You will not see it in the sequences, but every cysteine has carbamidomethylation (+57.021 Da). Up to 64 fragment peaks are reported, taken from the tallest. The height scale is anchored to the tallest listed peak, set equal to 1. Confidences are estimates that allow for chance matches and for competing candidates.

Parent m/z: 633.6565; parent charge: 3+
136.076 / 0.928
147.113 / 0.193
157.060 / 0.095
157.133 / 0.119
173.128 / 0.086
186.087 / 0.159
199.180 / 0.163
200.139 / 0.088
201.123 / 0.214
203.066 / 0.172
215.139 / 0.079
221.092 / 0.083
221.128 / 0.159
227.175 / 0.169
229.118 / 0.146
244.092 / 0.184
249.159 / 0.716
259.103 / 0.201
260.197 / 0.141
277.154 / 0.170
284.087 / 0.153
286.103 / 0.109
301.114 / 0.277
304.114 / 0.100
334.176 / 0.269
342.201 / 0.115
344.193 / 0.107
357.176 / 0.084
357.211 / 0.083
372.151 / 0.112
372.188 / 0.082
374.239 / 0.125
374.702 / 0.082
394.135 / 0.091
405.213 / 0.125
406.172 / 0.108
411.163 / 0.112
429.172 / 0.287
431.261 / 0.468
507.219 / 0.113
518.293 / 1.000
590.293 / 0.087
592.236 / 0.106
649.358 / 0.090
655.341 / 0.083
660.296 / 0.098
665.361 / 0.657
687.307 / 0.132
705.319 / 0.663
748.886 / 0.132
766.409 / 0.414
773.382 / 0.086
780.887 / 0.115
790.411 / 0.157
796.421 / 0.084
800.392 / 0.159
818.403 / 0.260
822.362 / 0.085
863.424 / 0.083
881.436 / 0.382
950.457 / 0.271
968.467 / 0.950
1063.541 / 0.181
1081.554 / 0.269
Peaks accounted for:
147.113	y1 +K
260.197	y2 +I
374.239	y3 +N
431.261	y4 +G
518.293	y5 +S
665.361	y6 +F
766.409	y7 +T
881.436	y8 +D
968.467	y9 +S
1081.554	y10 +L
655.341	y12++ +DL
277.154	b2 +LY
334.176	b3 +G
405.213	b4 +A
590.293	b6 +GQ
705.319	b7 +D
818.403	b8 +L
357.211	y3-NH3
374.702	y7-H2O++
863.424	y8-H2O
950.457	y9-H2O
1063.541	y10-H2O
687.307	b7-H2O
800.392	b8-H2O
249.159	a2
790.411	a8
173.128	LS-CO internal
186.087	GQ internal
199.180	LL-CO internal
201.123	LS internal
203.066	SD internal
221.092	YG internal
227.175	LL internal
229.118	DL internal
244.092	QD internal
259.103	SGN internal
286.103	SDT-H2O internal
301.114	GQD internal
304.114	SDT internal
342.201	DLL internal
357.176	QDL internal
372.151	AGQD internal
372.188	SGNI internal
406.172	FSGN internal
136.076	imm(Y)
Best candidate: LYGAGQDLLSDTFSGNIK - 0.99
Calculated mass: 1897.9422 Da
Share of listed intensity explained: 84%
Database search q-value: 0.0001
Source protein: Fructose-1,6-bisphosphate aldolase/phosphatase (fbp, A0A7J4MVX9)
Protein positions: 89-106
Organism: Methanothermobacter thermautotrophicus

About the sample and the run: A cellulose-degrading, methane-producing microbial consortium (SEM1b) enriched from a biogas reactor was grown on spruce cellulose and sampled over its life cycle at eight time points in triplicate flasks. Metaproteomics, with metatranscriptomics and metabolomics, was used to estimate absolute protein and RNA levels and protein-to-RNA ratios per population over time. Recorded for this sample: organism: SEM1b microbial consortium (Ruminiclostridium thermocellum, Coprothermobacter proteolyticus, Methanothermobacter thermautotrophicus and others); material: cells from culture; medium: spruce cellulose medium; time: 13 h. Peptides were generated by digestion with trypsin. The fragmentation method was HCD, and the measurements were made on Q Exactive.